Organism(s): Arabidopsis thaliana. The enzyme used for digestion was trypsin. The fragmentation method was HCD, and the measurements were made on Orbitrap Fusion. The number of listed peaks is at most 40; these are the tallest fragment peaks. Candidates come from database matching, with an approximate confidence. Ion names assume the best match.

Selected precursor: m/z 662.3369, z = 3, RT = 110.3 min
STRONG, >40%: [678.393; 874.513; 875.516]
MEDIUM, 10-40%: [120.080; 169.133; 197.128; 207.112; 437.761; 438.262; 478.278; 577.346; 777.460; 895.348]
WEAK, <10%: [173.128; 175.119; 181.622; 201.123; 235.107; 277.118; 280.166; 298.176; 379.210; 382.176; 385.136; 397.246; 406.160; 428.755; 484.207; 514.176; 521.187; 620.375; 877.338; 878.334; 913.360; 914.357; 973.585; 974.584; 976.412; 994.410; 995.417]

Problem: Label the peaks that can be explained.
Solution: {"175.119": "y1 +R", "379.210": "y3 +GF", "478.278": "y4 +V", "577.346": "y5 +V", "678.393": "y6 +T", "777.460": "y7 +V", "874.513": "y8 +P", "437.761": "y8++", "973.585": "y9 +V", "235.107": "b2 +SF", "382.176": "b3 +F", "913.360": "b8", "428.755": "y8-H2O++", "895.348": "b8-H2O", "994.410": "b9-H2O", "207.112": "a2", "169.133": "internal VP-CO", "173.128": "internal TV-CO", "197.128": "internal VP", "201.123": "internal TV", "277.118": "internal FE", "280.166": "internal PVT-H2O", "298.176": "internal PVT", "397.246": "internal TVVP", "406.160": "internal FEE", "521.187": "internal FEED", "120.080": "imm(F)"}

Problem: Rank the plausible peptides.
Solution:
- SFFEEDGTVVPVTVVGFR 0.99

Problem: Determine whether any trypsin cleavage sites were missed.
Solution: There are none.

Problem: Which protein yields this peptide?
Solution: Large ribosomal subunit protein uL3c (RPL3A, Q9SKX4), residues 67 to 84 (not unique: other genes encoding it, 1).

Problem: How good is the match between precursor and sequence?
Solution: Calculated m/z: 662.3387; error: -2.7 ppm.

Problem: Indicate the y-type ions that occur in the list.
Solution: y1, y3, y4, y5, y6, y7, y8 and y9.